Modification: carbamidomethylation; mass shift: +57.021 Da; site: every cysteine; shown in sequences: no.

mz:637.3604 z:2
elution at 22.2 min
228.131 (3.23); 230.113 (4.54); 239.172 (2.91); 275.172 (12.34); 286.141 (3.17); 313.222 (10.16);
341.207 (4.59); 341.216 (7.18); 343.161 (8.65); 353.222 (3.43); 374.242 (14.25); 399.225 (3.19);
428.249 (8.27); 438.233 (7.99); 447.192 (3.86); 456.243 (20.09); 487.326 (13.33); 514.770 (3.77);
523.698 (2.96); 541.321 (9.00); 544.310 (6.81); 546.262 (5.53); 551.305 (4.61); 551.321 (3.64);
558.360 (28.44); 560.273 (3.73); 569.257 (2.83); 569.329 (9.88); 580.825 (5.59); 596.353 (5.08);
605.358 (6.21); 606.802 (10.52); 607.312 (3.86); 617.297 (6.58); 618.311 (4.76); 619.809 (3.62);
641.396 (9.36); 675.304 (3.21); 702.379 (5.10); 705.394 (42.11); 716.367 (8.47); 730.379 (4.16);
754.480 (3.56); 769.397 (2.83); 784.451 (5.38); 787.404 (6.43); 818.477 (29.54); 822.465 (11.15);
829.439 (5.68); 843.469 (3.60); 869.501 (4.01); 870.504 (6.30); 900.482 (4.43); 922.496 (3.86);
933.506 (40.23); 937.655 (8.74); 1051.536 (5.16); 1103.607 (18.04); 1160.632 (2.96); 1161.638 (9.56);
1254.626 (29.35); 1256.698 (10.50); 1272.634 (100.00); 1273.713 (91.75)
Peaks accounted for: y3 +AGK 275.172 | y4 +V 374.242 | y5 +L 487.326 | y6 +A 558.360 | y7 +M[+15.9949] 705.394 | y8 +I 818.477 | y9 +D 933.506 | y11 +GL 1103.607 | y12 +G 1160.632 | y12++ 580.825 | b3 +LGG 228.131 | b4 +L 341.216 | b5 +D 456.243 | b6 +I 569.329 | b7 +M[+15.9949] 716.367 | b8 +A 787.404 | b9 +L 900.482 | y7-CH4SO 641.396 | y8-CH4SO 754.480 | b5-H2O 438.233 | b6-H2O 551.321 | b8-H2O 769.397 | a4 313.222 | a5 428.249 | parent-CH4SO++ 605.358 | parent 1273.713 | int GLD 286.141 | int GGLD 343.161 | int GLDI 399.225 | int DIM[+15.9949]A 447.192
Peptide call: LGGLDIM[+15.9949]ALVAGK, 99%
Modifications: oxidation on M7 | Calculated monoisotopic mass: 1272.7112 Da | Mass error: -3.9 ppm | Matched intensity: 58% | Bonds covered: 10 of 12 | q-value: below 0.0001 | From protein: Uncharacterized oxidoreductase YghA (Amuc_0777, B2UQ76) | Position in protein: 131-143 | Stretches of unproven order: A11-K13

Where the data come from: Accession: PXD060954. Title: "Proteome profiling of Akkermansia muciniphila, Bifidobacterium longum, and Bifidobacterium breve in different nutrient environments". The material is from Akkermansia muciniphila ATCC BAA-835. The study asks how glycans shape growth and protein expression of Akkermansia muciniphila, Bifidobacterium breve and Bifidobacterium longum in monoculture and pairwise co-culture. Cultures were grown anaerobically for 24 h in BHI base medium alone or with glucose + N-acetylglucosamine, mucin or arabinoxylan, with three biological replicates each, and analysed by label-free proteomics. Cell pellets lysed in 8 M urea, reduced, FASP alkylation and trypsin digestion, C18 ZipTip desalting; nanoElute C18 (25 cm Aurora) separation on a timsTOF Pro in positive DDA-PASEF mode; spectral counting (NSAF) quantification. Experimental condition: strain: ATCC BAA-835; treatment: monoculture; medium: BHI base medium; material: cell pellet; time: 24 h. Digestion enzyme: trypsin. Spectra from timsTOF Pro.